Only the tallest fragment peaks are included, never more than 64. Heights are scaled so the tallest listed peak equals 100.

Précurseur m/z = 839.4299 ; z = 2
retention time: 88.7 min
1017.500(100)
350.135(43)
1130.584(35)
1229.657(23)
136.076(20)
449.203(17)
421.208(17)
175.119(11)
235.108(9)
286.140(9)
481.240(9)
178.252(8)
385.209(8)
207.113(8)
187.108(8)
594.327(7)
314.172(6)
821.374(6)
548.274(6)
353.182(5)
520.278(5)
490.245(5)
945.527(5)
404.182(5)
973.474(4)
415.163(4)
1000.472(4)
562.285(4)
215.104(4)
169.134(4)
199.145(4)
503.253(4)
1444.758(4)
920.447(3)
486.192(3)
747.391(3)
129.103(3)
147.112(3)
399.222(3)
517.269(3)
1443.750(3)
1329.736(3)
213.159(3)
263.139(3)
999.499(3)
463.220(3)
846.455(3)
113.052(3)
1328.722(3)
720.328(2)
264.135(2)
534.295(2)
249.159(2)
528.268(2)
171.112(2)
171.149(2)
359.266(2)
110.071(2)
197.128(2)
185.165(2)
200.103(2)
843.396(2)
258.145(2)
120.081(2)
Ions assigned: y1 +R = 175.12 | y3 +WE = 490.25 | y5 +TE = 720.33 | y6 +T = 821.37 | y7 +V = 920.45 | y8 +P = 1017.50 | y9 +L = 1130.58 | y10 +V = 1229.66 | y11 +V = 1328.72 | y12 +D = 1443.75 | b2 +YA = 235.11 | b3 +D = 350.14 | b4 +V = 449.20 | b5 +V = 548.27 | y8-H2O = 999.50 | y8-NH3 = 1000.47 | a2 = 207.11 | a4 = 421.21 | a5 = 520.28 | internal PV-CO = 169.13 | internal VV-CO = 171.15 | internal VL-CO = 185.17 | internal DV-CO = 187.11 | internal PV = 197.13 | internal VV = 199.15 | internal VL = 213.16 | internal DV = 215.10 | internal ADV = 286.14 | internal DVV = 314.17 | internal ADVV = 385.21 | internal PVTT = 399.22 | internal PVTTE = 528.27 | immonium Y = 136.08 | y11 13C = 1329.74 | y12 13C = 1444.76
Putative IDs:
  YADVVLPVTTEWER (prob. 99%)
Modifications: none | Explained intensity: 79% | Cleavages seen: 10 of 13 | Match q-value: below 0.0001 | Measured neutral mass: 1676.845 Da

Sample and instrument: Derived from Moorella thermoacetica ATCC 39073. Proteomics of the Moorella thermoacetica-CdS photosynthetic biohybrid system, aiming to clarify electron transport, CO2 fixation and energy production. The sample: strain: ATCC 39073. Proteolysis: trypsin. The instrument in this experiment was Orbitrap Fusion Lumos; ions were fragmented by HCD.